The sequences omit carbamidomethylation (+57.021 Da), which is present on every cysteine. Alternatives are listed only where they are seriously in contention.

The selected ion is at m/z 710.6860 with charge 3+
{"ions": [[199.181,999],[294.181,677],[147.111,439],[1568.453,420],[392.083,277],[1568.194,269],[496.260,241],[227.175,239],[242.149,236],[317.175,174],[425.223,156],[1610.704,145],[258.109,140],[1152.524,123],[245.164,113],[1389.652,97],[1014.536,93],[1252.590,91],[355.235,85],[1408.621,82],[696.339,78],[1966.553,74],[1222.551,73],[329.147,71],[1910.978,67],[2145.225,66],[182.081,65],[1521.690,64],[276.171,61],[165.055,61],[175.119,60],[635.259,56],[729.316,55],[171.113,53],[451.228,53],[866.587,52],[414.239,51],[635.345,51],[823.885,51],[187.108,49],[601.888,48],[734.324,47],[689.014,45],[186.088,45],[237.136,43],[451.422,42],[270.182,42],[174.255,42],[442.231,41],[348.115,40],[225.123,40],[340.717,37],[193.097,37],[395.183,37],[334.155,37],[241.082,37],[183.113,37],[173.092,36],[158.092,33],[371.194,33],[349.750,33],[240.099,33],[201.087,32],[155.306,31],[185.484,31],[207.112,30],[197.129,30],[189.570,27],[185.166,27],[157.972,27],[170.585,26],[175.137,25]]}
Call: ILQEAWHVGRDEAEAMFK
Assignment confidence: 0.99
Modifications: none | Calculated mass: 2129.0364 Da | Precursor mass error: -0.1 ppm | Intensity explained: 52% | Backbone bonds with an ion: 10 of 17 | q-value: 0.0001 | From protein: EF-hand domain-containing protein (A0A5K4FCA5) | Taxon: Schistosoma mansoni
Peak identities: 147.111 = y1 | 294.181 = y2 | 425.223 = y3 | 496.260 = y4 | 696.339 = y6 | 1252.590 = y11 | 1389.652 = y12 | 823.885 = y14²⁺ | 227.175 = b2 | 355.235 = b3 | 276.171 = y2-H2O | 199.181 = a2 | 173.092 = internal-EA-CO | 201.087 = internal-EA | 237.136 = internal-HV | 240.099 = internal-QE-H2O | 242.149 = internal-LQ | 258.109 = internal-QE | 329.147 = internal-QEA | 371.194 = internal-LQE | 395.183 = internal-AWH | 442.231 = internal-LQEA

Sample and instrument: This sample is of Schistosoma mansoni origin. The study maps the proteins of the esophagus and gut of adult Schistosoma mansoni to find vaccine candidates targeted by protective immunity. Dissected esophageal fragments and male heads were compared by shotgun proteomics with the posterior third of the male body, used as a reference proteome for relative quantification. The sample: material: esophageal fragment; time: adult, 45 days after mouse infection. The peptides result from digestion with trypsin.